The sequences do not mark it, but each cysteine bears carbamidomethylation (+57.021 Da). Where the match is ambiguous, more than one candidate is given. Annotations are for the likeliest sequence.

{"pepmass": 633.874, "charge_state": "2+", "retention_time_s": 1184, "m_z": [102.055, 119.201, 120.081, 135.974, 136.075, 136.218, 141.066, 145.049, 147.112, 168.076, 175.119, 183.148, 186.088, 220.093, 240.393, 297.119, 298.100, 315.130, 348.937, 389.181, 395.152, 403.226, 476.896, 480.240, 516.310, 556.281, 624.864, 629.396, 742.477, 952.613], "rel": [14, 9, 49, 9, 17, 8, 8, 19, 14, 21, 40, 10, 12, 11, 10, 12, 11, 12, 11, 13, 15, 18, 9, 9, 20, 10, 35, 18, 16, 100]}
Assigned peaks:
y_1 +R: 175.119
y_3 +LD: 403.226
y_4 +I: 516.310
y_5 +L: 629.396
y_6 +L: 742.477
y_8 +PL: 952.613
b_2 +QG: 186.088
b_3 +E: 315.130
b_2-H2O: 168.076
b_3-H2O: 297.119
b_3-NH3: 298.100
b_4-NH3: 395.152
p-H2O++: 624.864
immonium E: 102.055
Potential peptides:
- QGEPLLLILDR - 99%
Modifications: none
Formula: C57H99N15O17
Calculated mass: 1265.7343 Da
Matched intensity: 61%
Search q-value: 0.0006
Protein: Vacuolar protein sorting-associated protein 45 (vps45, Q54GE3)
Position in protein: 211-221
Protein's organism: Dictyostelium discoideum
Residues the ladder does not order: Q1-G2, P4-L5, L9-D10

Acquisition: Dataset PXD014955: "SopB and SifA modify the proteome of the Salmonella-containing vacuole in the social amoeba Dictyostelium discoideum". Organisms in this study: Dictyostelium discoideum and Salmonella enterica subsp. enterica serovar Typhimurium str. 14028S. The sample: fraction: gel slice 4. Proteins were digested with trypsin. Which instrument and fragmentation? Q Exactive and HCD.